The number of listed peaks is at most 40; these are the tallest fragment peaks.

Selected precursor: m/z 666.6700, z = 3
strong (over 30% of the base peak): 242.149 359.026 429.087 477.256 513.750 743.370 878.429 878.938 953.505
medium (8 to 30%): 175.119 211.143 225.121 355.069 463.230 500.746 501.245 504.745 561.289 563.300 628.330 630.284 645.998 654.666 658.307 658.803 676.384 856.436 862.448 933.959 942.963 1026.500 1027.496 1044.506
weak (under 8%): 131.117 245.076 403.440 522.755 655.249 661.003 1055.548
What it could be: {"LQAYHTQTTPLIEYYR picked at isotope +1": 0.90}
Modifications: none
Theoretical neutral mass: 1996.0054 Da
Source protein: Adenylate kinase 2, mitochondrial (AK2, P54819)
Location: 187-202
Taxon: Homo sapiens
Labelled peaks:
- y1+, 175.119
- int(PL), 211.143
- b2-NH3+, 225.121
- b2+, 242.149
- b8-H2O++, 463.230
- y7++, 477.256
- y3+, 501.245
- b9-H2O++, 513.750
- b9++, 522.755
- y4+, 630.284
- y5+, 743.370
- y14++, 878.429
- y14++ isotope, 878.938
- y15-NH3++, 933.959
- y7+, 953.505
- b9-H2O+, 1026.500
- b9-H2O+ isotope, 1027.496
- b9+, 1044.506

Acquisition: Biological source: Homo sapiens. Proteolysis: trypsin. Fragmentation technique: HCD.